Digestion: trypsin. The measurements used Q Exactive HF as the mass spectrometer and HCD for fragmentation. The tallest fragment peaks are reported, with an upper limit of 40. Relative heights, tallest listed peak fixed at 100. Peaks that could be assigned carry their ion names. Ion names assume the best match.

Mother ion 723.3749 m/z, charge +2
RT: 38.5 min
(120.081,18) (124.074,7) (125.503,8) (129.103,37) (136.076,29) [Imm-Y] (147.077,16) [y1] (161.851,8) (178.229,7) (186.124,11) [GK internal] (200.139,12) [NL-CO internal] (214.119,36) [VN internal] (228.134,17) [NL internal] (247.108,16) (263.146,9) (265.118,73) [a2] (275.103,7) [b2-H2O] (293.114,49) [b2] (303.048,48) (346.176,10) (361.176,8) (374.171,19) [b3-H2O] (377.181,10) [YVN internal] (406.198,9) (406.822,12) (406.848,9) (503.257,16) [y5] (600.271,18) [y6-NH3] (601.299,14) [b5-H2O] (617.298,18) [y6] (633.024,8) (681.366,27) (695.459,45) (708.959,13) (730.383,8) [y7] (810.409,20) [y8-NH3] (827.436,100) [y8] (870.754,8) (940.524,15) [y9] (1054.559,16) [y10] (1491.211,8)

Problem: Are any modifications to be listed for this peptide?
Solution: No modifications to list.

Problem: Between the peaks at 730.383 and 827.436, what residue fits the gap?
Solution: The spacing comes out at 97.053. That corresponds to proline (P), residue mass 97.053.

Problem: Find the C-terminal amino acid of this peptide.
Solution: It is glutamine (Q).

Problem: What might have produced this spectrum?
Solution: EYVNLPINGNGKQ
Estimated probability: 0.99